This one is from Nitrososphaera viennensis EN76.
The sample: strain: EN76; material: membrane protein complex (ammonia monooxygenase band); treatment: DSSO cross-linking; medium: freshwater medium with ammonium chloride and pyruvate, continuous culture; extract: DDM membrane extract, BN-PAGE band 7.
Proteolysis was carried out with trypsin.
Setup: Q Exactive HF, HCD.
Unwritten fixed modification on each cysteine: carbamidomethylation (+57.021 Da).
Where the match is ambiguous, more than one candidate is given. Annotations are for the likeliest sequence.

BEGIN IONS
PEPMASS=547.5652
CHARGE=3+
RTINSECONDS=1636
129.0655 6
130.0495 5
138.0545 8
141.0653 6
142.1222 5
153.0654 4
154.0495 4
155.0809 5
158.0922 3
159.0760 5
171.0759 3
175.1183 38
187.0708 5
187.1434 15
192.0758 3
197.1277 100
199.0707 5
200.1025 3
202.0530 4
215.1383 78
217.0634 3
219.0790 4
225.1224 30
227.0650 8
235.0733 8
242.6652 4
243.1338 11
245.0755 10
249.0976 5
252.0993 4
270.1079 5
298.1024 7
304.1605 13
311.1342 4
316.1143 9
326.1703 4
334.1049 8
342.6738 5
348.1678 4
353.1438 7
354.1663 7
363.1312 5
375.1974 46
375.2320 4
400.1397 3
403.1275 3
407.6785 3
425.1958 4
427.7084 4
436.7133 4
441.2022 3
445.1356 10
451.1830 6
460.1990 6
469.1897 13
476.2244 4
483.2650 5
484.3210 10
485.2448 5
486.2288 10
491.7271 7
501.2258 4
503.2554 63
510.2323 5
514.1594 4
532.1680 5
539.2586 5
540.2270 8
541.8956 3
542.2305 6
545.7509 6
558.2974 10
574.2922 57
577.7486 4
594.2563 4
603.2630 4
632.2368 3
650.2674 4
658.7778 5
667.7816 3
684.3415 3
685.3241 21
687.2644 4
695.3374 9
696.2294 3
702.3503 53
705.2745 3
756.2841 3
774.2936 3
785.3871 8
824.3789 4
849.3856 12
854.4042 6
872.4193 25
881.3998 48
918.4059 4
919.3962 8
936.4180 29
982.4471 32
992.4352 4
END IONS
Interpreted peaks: y1 +R at 175.1183, y2 +E at 304.1605, y3 +A at 375.1974, y4 +Q at 503.2554, y5 +A at 574.2922, y6 +Q at 702.3503, y7 +M(ox) at 849.3856, y7^2 at 425.1958, y8 +S at 936.4180, y9^2 +M(ox) at 542.2305, y10^2 +A at 577.7486, b2 +EL at 243.1338, b6 at 705.2745, y1-NH3 at 158.0922, y4-H2O at 485.2448, y4-NH3 at 486.2288, y6-H2O at 684.3415, y6-NH3 at 685.3241, y6-H2O^2 at 342.6738, y7-CH4SO at 785.3871, y8-CH4SO at 872.4193, y8-H2O at 918.4059, y8-NH3 at 919.3962, y8-NH3^2 at 460.1990, y9-CH4SO^2 at 510.2323, y10-CH4SO^2 at 545.7509, b2-H2O at 225.1224, b3-H2O at 354.1663, b4-H2O at 469.1897, b5-H2O at 540.2270, b6-H2O at 687.2644, b7-H2O at 774.2936, a2 at 215.1383, parent-NH3^3 at 541.8956, internal DA-CO at 159.0760, internal DA at 187.0708, internal QA at 200.1025, internal M(ox)S-H2O at 217.0634, internal AM(ox) at 219.0790, internal ED-H2O at 227.0650, internal M(ox)S at 235.0733, internal ED at 245.0755, internal EDA-H2O at 298.1024, internal EDA at 316.1143, internal DAM(ox) at 334.1049, internal SM(ox)Q at 363.1312
Potential peptides: {"ELEDAM(ox)SM(ox)QAQAER": "very strong"}
Chemical formula: C63H105N19O28S2
Monoisotopic mass: 1639.6818 Da
Precursor mass error: -4.9 ppm
Backbone bonds with an ion: 11 of 13
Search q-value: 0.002
Measured neutral mass: 1639.674 Da